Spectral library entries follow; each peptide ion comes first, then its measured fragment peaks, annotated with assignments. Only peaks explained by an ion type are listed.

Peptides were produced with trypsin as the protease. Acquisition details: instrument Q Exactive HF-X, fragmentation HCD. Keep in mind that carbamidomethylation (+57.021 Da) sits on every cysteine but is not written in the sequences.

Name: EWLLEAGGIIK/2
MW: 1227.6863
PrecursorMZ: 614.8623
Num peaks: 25
129.104 13 y1-H2O
130.088 8 y1-NH3
147.115 17 y1
159.094 10 W immonium
199.183 19 LL-CO internal
215.142 10 LE-CO internal
227.178 11 LL internal
228.138 6 GGI internal
243.137 12 LE internal
244.168 11 y5(2+)
260.200 22 y2
288.139 52 a2
298.123 54 b2-H2O
299.176 11 AGGI internal
316.134 59 b2
411.209 52 b3-H2O
429.219 18 b3
430.308 7 y4
487.330 25 y5
524.293 7 b4-H2O
558.369 65 y6
669.406 16 y7-H2O
687.414 100 y7
800.499 99 y8
913.581 76 y9
Certainty: 99%

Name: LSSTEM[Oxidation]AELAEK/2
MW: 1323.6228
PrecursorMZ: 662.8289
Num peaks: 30
129.104 56 y1-H2O
130.088 30 y1-NH3
147.115 67 y1
161.095 34 ST-CO internal
171.079 19 ST-H2O internal
173.131 97 a2
183.116 29 b2-H2O
189.090 30 ST internal
201.126 100 b2
219.083 18 M[Oxidation]A internal
258.149 25 y2-H2O
270.150 53 b3-H2O
276.160 44 y2
347.197 62 y3
371.201 18 b4-H2O
460.283 56 y4
519.254 24 y9(2+)
553.765 36 y10-H2O(2+)
562.771 17 y10(2+)
589.333 29 y5
606.289 18 y11(2+)
660.367 61 y6
743.409 32 y7-CH4SO
807.404 91 y7
872.452 32 y8-CH4SO
936.452 80 y8
1037.497 59 y9
1060.533 33 y10-CH4SO
1124.530 89 y10
1211.566 49 y11
Certainty: 99%

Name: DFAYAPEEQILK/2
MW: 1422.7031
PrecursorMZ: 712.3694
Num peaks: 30
101.073 5 Q immonium
120.083 21 F immonium
129.104 8 y1-H2O
130.088 5 y1-NH3
136.078 27 Y immonium
147.115 13 y1
227.106 6 PE internal
230.117 5 EQ-CO internal
235.111 100 a2
258.113 7 EQ internal
260.200 8 y2
263.106 98 b2
306.149 5 a3
332.168 6 YAP internal
334.144 88 b3
356.150 8 PEE internal
373.285 5 y3
428.749 19 y7(2+)
469.214 7 a4
484.210 15 PEEQ internal
497.208 12 b4
501.346 5 y4
568.247 6 b5
597.297 17 PEEQI internal
630.392 9 y5
710.382 7 PEEQIL internal
856.489 88 y7
927.529 41 y8
1090.593 23 y9
1161.630 12 y10
Certainty: 99%

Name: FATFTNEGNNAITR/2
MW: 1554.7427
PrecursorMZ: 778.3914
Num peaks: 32
120.083 53 F immonium
175.122 32 y1
187.074 7 EG internal
191.121 35 a2
219.116 63 b2
221.132 38 TF-CO internal
244.097 8 NE internal
249.127 27 TF internal
276.170 38 y2
302.154 43 b3-H2O
320.165 53 b3
327.137 7 TNE-H2O internal
345.148 11 TNE internal
389.259 18 y3
449.225 11 b4-H2O
460.295 14 y4
550.275 8 b5-H2O
574.341 12 y5
609.805 7 y11-H2O(2+)
610.304 8 y11-NH3(2+)
660.330 26 y12-H2O(2+)
688.386 13 y6
745.405 94 y7
769.381 11 prec-H2O(2+)
874.450 42 y8
971.468 9 y9-NH3
988.495 78 y9
1071.534 7 y10-H2O
1072.517 10 y10-NH3
1089.543 100 y10
1236.614 37 y11
1337.664 17 y12
Certainty: 99%